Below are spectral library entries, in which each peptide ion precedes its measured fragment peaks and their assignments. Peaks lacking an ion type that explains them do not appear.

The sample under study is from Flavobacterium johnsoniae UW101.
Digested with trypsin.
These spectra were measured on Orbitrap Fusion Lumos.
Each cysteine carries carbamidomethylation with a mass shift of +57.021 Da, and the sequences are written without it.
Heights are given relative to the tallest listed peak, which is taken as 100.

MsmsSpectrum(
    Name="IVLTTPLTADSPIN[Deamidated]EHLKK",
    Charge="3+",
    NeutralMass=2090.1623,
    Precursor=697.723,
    msms=[(183.148,28,"int(PL-CO)"),(185.091,7,"int(SP)"),(185.164,100,"a2"),(197.127,11,"int(LT-H2O)"),(211.143,16,"int(PL)"),(213.159,59,"b2"),(215.138,7,"int(LT)"),(275.207,11,"y2"),(280.165,7,"int(SPI-H2O)"),(294.180,19,"int(TPL-H2O)"),(298.175,10,"int(SPI)"),(312.191,19,"int(TPL)"),(326.242,6,"b3"),(383.228,24,"int(PLTA)"),(413.236,6,"int(LTTP)"),(495.219,7,"int(IN[Deamidated]EH)"),(498.254,14,"int(PLTAD)"),(525.349,16,"y4"),(585.287,9,"int(PLTADS)"),(654.391,28,"y5"),(677.353,12,"y12^2"),(769.419,37,"y6"),(773.411,7,"y14-H2O^2"),(773.917,13,"y14-H2O^2+i"),(782.421,34,"y14^2"),(832.942,10,"y15^2"),(833.448,15,"y15^2+i"),(940.007,7,"y17^2"),(964.525,9,"b18-NH3^2"),(979.553,30,"y8"),(1066.587,41,"y9"),(1181.613,23,"y10"),(1252.648,30,"y11"),(1335.678,6,"y12-H2O"),(1353.697,31,"y12"),(1466.785,8,"y13"),(1563.837,16,"y14")]
)
Posterior probability: 99%